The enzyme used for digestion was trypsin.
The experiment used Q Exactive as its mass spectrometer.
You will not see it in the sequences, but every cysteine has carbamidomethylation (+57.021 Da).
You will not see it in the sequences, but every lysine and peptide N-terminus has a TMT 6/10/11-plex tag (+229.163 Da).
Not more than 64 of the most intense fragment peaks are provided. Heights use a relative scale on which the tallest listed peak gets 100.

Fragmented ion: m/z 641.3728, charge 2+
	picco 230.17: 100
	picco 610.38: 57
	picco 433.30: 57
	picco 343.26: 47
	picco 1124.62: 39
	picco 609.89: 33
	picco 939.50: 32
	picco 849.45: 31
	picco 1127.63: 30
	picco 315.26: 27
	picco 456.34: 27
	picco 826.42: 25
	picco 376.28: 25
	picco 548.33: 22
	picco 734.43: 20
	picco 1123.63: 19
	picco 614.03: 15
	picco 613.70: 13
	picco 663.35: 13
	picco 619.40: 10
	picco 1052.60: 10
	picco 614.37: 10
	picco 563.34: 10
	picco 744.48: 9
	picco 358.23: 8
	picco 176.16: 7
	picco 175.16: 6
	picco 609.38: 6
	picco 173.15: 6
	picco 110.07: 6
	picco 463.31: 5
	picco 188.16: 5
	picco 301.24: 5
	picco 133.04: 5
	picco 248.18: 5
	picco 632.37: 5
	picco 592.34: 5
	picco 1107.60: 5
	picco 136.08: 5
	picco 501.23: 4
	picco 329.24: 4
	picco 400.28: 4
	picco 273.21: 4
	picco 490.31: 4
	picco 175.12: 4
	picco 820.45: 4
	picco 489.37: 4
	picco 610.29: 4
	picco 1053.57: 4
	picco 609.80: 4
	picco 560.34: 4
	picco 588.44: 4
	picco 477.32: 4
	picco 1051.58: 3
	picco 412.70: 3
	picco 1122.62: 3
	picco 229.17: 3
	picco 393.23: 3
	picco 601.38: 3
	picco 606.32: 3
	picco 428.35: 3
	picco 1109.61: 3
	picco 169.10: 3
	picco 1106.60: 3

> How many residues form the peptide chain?
Number of residues: 7.

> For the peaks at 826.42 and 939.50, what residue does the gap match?
A difference of 113.08 is observed; it matches leucine or isoleucine (L/I), residue mass 113.08.

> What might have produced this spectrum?
1. ILYDDGK (confident, 99%)

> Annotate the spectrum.
136.08 is imm. Y, 230.17 is cleaved tag, 315.26 is a1, 343.26 is b1, 376.28 is y1, 428.35 is a2, 433.30 is y2, 456.34 is b2, 548.33 is y3, 619.40 is b3, 632.37 is precursor-H2O(2+), 663.35 is y4, 734.43 is b4, 826.42 is y5, 849.45 is b5, 939.50 is y6

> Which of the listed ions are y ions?
y1, y2, y3, y4, y5 and y6.

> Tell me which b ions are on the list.
b1, b2, b3, b4 and b5.

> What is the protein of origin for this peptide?
Receptor-type tyrosine-protein phosphatase delta (Ptprd, Q64487), residues 1052 to 1058.

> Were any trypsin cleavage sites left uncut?
None were missed.